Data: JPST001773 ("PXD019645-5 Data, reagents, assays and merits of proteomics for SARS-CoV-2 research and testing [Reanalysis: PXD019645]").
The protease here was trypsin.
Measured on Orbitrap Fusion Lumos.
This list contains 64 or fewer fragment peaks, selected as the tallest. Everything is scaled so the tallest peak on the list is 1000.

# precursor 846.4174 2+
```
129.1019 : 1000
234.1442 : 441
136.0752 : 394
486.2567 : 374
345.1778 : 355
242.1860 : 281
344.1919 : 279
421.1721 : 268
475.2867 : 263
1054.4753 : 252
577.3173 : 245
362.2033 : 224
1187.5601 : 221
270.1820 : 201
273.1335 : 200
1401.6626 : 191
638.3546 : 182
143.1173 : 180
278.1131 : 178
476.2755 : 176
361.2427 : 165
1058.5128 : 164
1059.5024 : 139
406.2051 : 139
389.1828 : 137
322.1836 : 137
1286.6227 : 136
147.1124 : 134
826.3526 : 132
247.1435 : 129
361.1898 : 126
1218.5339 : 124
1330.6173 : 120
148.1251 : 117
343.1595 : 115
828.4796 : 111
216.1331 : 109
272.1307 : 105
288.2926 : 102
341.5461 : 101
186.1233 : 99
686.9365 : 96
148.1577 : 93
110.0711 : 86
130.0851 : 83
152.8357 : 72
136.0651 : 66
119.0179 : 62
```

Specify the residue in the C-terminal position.
Lysine, written K.

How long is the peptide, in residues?
Residues: 13.

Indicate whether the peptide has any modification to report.
No, none.

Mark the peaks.
129.10: y1-H2O, 234.14: y2, 136.08: Y immonium, 345.18: y3-NH3, 344.19: y3-H2O, 421.17: internal EYQ, 475.29: y4, 1054.48: b8, 362.20: y3, 1187.56: y9, 638.35: y5, 1058.51: y8, 406.21: b3, 389.18: b3-NH3, 1286.62: y10, 147.11: y1, 1330.62: b10, 343.16: internal NVE, 216.13: y2-H2O, 130.09: y1-NH3

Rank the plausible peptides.
KYNVEYQEYLQSK
Conf.: 99%
Other candidates: none